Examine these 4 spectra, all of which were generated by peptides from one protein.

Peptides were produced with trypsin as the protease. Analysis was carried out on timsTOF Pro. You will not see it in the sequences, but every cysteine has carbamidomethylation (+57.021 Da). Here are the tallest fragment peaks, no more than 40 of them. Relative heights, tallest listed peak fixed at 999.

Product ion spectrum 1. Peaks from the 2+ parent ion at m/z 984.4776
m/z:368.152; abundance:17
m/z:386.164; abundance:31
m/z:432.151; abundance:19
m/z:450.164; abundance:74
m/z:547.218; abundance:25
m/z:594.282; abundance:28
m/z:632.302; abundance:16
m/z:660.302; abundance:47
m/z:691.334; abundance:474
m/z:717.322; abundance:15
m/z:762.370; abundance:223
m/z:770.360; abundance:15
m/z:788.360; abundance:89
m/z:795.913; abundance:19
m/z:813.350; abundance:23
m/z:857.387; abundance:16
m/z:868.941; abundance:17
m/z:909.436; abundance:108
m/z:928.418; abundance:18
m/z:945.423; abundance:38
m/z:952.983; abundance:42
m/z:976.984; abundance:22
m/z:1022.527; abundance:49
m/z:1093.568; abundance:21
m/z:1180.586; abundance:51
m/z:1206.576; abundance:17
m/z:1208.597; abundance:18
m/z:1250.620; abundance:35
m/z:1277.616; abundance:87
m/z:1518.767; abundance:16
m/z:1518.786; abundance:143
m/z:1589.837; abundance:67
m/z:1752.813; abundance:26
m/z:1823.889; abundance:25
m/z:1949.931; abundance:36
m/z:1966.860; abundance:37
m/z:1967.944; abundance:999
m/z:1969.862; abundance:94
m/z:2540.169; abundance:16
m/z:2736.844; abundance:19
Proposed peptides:
1. GSSM(ox)APLGASALFAPGSTSSR, firm, 99%
Labelled peaks: 594.282 is y6 | 691.334 is y7 | 762.370 is y8 | 909.436 is y9 | 1022.527 is y10 | 1093.568 is y11 | 1180.586 is y12 | 1518.786 is y16 | 1589.837 is y17 | 868.941 is y18(2+) | 1823.889 is y19 | 450.164 is b5 | 547.218 is b6 | 660.302 is b7 | 717.322 is b8 | 788.360 is b9 | 1206.576 is b13 | 1277.616 is b14 | 386.164 is b5-CH4SO | 432.151 is b5-H2O | 857.387 is b10-H2O | 928.418 is b11-H2O | 632.302 is a7 | 1967.944 is parent

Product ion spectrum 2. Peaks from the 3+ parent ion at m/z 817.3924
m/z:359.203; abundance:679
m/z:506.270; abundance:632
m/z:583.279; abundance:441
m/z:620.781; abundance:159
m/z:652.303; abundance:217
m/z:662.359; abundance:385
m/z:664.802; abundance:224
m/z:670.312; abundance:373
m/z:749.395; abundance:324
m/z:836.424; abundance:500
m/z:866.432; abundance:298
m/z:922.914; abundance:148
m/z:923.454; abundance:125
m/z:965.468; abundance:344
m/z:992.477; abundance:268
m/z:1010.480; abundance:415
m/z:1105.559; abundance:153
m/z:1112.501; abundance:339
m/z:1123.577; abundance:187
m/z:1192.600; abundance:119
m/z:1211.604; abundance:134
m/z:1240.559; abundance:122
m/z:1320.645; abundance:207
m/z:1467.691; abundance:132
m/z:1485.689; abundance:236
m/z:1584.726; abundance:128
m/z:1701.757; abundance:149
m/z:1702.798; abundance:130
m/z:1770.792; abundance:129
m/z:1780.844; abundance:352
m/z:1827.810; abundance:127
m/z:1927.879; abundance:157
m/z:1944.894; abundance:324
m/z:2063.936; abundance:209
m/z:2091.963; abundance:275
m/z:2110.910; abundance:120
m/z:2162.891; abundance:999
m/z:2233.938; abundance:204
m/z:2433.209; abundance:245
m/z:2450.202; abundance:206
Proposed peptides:
1. TSHSAVSPVGSLSQM(ox)ESSGVFPSR, firm, 99%
Labelled peaks: 359.203 is y3 | 506.270 is y4 | 662.359 is y6 | 749.395 is y7 | 836.424 is y8 | 965.468 is y9 | 1112.501 is y10 | 1240.559 is y11 | 620.781 is y11(2+) | 1584.726 is y15 | 1780.844 is y17 | 583.279 is b6 | 670.312 is b7 | 866.432 is b9 | 923.454 is b10 | 1010.480 is b11 | 1123.577 is b12 | 1485.689 is b15 | 1701.757 is b17 | 1944.894 is b20 | 2091.963 is b21 | 652.303 is b7-H2O | 992.477 is b11-H2O | 1105.559 is b12-H2O | 1192.600 is b13-H2O | 1320.645 is b14-H2O | 1467.691 is b15-H2O | 1770.792 is b18-H2O | 1827.810 is b19-H2O | 1927.879 is b20-NH3

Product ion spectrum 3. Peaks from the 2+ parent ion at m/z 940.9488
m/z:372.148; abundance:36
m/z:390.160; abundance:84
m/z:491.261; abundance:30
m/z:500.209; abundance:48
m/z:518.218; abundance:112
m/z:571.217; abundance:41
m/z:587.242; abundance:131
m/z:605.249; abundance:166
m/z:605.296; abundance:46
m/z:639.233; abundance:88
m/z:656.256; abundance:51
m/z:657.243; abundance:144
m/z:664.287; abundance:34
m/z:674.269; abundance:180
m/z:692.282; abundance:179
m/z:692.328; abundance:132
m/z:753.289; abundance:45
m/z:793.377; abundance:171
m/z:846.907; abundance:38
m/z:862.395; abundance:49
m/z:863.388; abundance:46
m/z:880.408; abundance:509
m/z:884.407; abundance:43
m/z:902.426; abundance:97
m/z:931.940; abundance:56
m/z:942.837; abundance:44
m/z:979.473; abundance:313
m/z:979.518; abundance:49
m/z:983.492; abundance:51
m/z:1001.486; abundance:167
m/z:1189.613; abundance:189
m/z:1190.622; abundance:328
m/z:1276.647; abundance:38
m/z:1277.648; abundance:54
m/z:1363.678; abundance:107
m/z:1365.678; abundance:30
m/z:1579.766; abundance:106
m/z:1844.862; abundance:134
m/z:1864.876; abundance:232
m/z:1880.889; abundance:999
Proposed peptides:
1. STNSQSSPIVSTSNTQSR, firm, 99%
Labelled peaks: 605.296 is y5 | 692.328 is y6 | 793.377 is y7 | 880.408 is y8 | 979.473 is y9 | 1189.613 is y11 | 1276.647 is y12 | 1363.678 is y13 | 846.907 is y16(2+) | 390.160 is b4 | 518.218 is b5 | 605.249 is b6 | 692.282 is b7 | 902.426 is b9 | 1001.486 is b10 | 862.395 is y8-H2O | 863.388 is y8-NH3 | 372.148 is b4-H2O | 500.209 is b5-H2O | 587.242 is b6-H2O | 674.269 is b7-H2O | 884.407 is b9-H2O | 664.287 is a7 | 931.940 is parent-H2O(2+) | 1880.889 is parent | 1277.648 is y12 isotope

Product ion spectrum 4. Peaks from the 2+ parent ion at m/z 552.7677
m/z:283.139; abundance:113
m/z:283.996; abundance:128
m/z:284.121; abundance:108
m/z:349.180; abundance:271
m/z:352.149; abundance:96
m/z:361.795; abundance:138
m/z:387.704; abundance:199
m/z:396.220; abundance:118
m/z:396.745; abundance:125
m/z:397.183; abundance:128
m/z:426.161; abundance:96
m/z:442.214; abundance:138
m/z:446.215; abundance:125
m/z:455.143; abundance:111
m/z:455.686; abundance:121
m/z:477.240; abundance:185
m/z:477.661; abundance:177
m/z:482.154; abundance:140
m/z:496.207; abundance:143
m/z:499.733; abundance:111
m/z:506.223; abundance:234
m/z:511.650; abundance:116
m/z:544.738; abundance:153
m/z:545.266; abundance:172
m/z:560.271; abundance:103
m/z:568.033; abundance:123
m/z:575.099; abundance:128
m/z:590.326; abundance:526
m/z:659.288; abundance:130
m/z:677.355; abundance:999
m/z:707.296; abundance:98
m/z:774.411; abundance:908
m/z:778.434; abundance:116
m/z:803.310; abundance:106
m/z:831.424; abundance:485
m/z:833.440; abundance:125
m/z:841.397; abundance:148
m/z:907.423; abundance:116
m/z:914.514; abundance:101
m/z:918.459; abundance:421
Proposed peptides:
1. ADSGPSLQSSR, firm, 99%
Labelled peaks: 349.180 is y3 | 477.240 is y4 | 590.326 is y5 | 677.355 is y6 | 774.411 is y7 | 387.704 is y7(2+) | 831.424 is y8 | 918.459 is y9

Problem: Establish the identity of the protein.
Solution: Flocculation protein FLO11-like (LOC113109723, A0A6P6Q6Z3, Carassius auratus).

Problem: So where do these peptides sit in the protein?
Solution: STNSQSSPIVSTSNTQSR (306-323), TSHSAVSPVGSLSQMESSGVFPSR (373-396), GSSMAPLGASALFAPGSTSSR (635-655), ADSGPSLQSSR (687-697).

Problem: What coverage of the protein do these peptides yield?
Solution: covered=74; length=961 residues; coverage=8%